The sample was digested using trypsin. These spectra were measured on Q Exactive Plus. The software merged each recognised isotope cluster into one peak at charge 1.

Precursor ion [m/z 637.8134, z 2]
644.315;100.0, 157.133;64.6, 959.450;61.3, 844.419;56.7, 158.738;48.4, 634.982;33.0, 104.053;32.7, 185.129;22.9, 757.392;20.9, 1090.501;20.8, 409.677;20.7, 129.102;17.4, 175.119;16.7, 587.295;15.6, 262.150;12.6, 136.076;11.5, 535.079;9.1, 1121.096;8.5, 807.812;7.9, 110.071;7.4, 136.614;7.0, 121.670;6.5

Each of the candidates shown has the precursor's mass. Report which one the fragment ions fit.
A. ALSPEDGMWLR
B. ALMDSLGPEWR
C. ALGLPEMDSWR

Option B. Ion types: b and y; matched: 3 for A, 7 for B and 3 for C.

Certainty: 0.99
Fragment annotation: y1 at 175.119; y4 at 587.295; y5 at 644.315; y6 at 757.392; y8 at 959.450; y9 at 1090.501; b2 at 185.129; a2 at 157.133; immonium M at 104.053